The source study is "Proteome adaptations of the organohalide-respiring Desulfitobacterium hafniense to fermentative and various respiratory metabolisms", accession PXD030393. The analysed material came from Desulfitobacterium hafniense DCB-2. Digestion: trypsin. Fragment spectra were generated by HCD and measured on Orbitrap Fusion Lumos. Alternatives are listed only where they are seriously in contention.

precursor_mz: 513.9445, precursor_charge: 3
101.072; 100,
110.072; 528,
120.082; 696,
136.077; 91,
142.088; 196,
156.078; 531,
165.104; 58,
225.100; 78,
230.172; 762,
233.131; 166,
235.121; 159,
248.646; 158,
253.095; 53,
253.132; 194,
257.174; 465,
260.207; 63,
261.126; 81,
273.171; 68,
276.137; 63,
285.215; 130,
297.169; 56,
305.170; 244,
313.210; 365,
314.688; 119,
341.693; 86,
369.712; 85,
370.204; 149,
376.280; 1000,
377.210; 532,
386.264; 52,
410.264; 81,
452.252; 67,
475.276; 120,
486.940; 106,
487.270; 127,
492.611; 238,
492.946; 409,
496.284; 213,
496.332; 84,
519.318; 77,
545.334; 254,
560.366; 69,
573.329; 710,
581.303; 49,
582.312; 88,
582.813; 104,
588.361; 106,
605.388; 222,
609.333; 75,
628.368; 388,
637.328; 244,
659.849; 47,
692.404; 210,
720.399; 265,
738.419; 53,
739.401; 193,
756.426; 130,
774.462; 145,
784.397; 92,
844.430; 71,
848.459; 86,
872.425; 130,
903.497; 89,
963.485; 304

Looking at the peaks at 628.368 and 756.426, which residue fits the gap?
The gap comes to 128.058. The residue that fits is glutamine (Q), residue mass 128.059.

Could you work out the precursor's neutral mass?
1538.812 Da; that is (m/z − 1.00728) times 3.

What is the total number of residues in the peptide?
8 amino acid residues.

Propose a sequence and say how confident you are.
[TMT6plex]-M[Oxidation]PYFQDHK[TMT6plex] (very high)

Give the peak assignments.
imm(Q) = 101.072 | imm(H) = 110.072 | imm(F) = 120.082 | imm(Y) = 136.077 | intact tag = 230.172 | y2 2+ = 257.174 | y3 2+ = 314.688 | y4-H2O 2+ = 369.712 | y4-NH3 2+ = 370.204 | y1 = 376.280 | b1 = 377.210 | b2-CH4SO = 410.264 | y5 2+ = 452.252 | precursor-CH4SO 3+ = 492.611 | precursor-CH4SO 3+ iso1 = 492.946 | b3-CH4SO = 573.329 | y7 2+ = 582.312 | y7 2+ iso1 = 582.813 | a3 = 609.333 | y3 = 628.368 | b3 = 637.328 | b4-CH4SO = 720.399 | y4-H2O = 738.419 | y4-NH3 = 739.401 | y4 = 756.426 | b4 = 784.397 | b5-CH4SO = 848.459 | y5 = 903.497 | b6-CH4SO = 963.485

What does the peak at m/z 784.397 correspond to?
m/z 784.397, ion b4, the first 4 residues (MPYF), charge 1+.

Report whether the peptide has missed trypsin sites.
None present.

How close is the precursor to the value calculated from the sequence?
By calculation the m/z is 513.9392, which means an error of +10.3 ppm.

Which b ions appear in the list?
b1, b3 and b4.